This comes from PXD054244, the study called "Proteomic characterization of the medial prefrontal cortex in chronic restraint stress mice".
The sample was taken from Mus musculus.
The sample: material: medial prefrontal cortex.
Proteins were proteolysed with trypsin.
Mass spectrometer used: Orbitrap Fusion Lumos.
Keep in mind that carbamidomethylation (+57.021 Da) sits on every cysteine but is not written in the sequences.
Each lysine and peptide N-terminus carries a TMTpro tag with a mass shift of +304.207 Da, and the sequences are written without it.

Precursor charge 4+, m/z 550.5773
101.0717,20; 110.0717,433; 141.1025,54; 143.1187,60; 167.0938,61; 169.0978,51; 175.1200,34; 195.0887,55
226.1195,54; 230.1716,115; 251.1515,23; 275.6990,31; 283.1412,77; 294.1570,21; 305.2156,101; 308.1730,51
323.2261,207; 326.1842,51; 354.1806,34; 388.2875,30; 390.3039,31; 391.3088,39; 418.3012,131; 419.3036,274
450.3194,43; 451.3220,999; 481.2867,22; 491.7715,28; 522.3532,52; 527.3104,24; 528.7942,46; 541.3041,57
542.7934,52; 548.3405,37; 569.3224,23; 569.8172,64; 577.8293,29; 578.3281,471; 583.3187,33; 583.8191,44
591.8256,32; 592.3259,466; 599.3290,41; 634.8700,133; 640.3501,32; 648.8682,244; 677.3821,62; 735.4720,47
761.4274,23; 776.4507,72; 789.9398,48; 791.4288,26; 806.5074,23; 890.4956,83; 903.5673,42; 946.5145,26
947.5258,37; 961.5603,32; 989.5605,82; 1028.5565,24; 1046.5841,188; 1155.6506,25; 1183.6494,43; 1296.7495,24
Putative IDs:
1) VGSLDNVGHLPAGGAVK | secure
PTMs: only the fixed ones | Chemical formula: C85[13C]14H165N23[15N]4O28 | Monoisotopic mass: 2198.2668 Da | Error: +6.0 ppm | Bond coverage: 13 of 16 | Precursor neutral mass: 2198.280 Da | Stretches of unproven order: V1-S3, L4-D5
Interpreted peaks:
m/z 451.32: y1
m/z 592.33: b9++
m/z 110.07: H immonium
m/z 648.87: b10++
m/z 1046.58: b8
m/z 305.22: intact tag
m/z 890.50: b6
m/z 989.56: b7
m/z 283.14: int(PAGG)
m/z 776.45: b5
m/z 167.09: int(GH-CO)
m/z 195.09: int(GH)
m/z 226.12: int(PAG)
m/z 141.10: int(PA-CO)
m/z 169.10: int(PA)
m/z 308.17: int(GHL)
m/z 789.94: b14++
m/z 735.47: y5
m/z 583.82: b9-NH3++
m/z 1183.65: b9
m/z 903.57: y7
m/z 548.34: b3
m/z 354.18: int(PAGGA)
m/z 583.32: b9-H2O++
m/z 640.35: b10-NH3++
m/z 275.70: y2++
m/z 1155.65: a9
m/z 251.15: int(HL)
m/z 806.51: y6
m/z 761.43: b13++
m/z 294.16: int(VGH)